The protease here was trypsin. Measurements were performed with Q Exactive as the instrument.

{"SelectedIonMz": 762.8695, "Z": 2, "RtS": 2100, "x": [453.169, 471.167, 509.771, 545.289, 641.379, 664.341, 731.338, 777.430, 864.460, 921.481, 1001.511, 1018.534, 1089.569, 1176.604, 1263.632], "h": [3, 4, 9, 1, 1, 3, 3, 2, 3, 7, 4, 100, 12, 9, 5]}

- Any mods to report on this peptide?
  No modifications to list.

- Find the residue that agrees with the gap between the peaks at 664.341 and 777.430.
  A difference of 113.089 is observed; it matches leucine or isoleucine (L/I), residue mass 113.084.

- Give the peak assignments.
  y5	664.34
y6	777.43
y7	864.46
y8	921.48
y9	1018.53
y9(2+)	509.77
y10	1089.57
y10(2+)	545.29
y11	1176.60
y12	1263.63
y9-NH3	1001.51

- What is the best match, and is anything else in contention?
  SSSSSAPGSLNFDLR, confident, 99%

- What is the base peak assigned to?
  m/z: 1018.534 | Ion: y9 | Description: the last 9 residues (PGSLNFDLR), charge 1+

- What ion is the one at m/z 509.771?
  The peak at m/z 509.771 comes from y9(2+), that is, the last 9 residues (PGSLNFDLR), charge 2+.

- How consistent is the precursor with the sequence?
  The theoretical value, m/z 762.8681, yields a relative error of +1.9 ppm.

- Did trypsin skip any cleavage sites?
  No.